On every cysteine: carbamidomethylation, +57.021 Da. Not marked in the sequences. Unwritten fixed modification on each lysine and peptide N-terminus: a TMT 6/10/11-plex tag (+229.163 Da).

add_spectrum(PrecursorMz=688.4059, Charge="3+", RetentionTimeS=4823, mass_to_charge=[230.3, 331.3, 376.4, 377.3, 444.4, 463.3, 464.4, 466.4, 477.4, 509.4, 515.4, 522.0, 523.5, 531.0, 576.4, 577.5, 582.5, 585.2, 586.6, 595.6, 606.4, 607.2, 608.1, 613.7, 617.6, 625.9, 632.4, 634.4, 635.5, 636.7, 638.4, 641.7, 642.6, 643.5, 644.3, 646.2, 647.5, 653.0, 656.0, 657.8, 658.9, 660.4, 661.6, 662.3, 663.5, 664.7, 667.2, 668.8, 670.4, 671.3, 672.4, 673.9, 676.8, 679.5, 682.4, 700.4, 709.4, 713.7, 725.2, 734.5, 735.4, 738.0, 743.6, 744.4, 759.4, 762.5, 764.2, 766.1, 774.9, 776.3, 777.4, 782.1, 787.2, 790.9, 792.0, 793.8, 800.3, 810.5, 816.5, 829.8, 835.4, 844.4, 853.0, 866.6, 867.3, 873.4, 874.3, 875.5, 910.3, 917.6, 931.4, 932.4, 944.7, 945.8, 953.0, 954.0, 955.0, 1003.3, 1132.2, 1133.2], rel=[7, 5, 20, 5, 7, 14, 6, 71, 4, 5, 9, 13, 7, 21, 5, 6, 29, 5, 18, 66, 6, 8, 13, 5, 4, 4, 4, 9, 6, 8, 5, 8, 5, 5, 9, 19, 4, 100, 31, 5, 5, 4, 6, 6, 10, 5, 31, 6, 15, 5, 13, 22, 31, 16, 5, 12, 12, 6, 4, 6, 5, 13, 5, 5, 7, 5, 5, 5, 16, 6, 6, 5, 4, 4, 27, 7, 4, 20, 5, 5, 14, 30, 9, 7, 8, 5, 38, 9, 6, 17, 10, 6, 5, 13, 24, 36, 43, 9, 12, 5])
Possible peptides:
1) TLAMLDEEPKTK (99%)
Mods: only the fixed ones | Molecular formula: C83[13C]12H162N17[15N]3O27S | Error: +0.3 ppm | Explained intensity: 41% | Cleavages seen: 10 of 11 | Organism: Homo sapiens | Precursor neutral mass: 2062.196 Da | Order taken from the database: P9-K10
Assignments:
* 376.4 = y1
* 377.3 = y1 isotope
* 466.4 = y4++
* 515.4 = b3
* 531.0 = y5++
* 595.6 = y6++
* 646.2 = b4
* 653.0 = y7++
* 700.4 = y8-H2O++
* 709.4 = y8++
* 759.4 = b5
* 774.9 = y9++
* 793.8 = b10++
* 810.5 = y10++
* 816.5 = y3-H2O
* 835.4 = b11-H2O++
* 844.4 = b11++
* 867.3 = y11++
* 874.3 = b6
* 875.5 = b6 isotope
* 931.4 = y4
* 932.4 = y4 isotope
* 1003.3 = b7

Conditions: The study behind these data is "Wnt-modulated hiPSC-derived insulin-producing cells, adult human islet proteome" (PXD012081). Material from Homo sapiens was analysed. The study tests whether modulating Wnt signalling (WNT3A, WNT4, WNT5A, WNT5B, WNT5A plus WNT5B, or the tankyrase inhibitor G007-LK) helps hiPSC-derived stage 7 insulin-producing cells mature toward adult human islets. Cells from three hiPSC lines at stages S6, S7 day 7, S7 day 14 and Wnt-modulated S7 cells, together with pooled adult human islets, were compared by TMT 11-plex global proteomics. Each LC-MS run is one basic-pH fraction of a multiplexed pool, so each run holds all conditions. Experimental condition: run type: fraction series; material: hiPSC-derived pancreatic endocrine cells and adult pancreatic islets (mixed in TMT pool); extract: basic pH reversed-phase peptide fraction. The digestion used trypsin. Fragmentation: CID; instrument: Orbitrap Fusion. Low-resolution MS/MS; allow 0.5 m/z on fragment masses.